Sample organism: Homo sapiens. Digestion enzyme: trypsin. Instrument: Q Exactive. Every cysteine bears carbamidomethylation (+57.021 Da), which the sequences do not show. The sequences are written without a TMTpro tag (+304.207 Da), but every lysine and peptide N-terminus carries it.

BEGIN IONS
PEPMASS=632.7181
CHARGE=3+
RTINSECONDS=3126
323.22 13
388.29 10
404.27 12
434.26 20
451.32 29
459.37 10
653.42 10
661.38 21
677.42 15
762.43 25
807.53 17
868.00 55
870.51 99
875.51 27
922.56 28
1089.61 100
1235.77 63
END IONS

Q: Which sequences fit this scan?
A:
#1 ENITIVDISRK, probability 0.99

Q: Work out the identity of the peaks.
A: 404.27 y4^2 | 434.26 b1 | 451.32 y1 | 661.38 b3 | 677.42 y3-17 | 762.43 b4 | 807.53 y4 | 875.51 b5 | 922.56 y5 | 1089.61 b7 | 1235.77 y8

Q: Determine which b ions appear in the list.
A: b1, b3, b4, b5 and b7.

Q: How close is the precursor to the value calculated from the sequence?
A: That is an error of -0.7 ppm, since the calculated m/z is 632.7185.

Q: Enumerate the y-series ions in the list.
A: y1, y4, y5 and y8.

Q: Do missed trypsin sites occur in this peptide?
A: No cut occurred after R10, so the count is 1.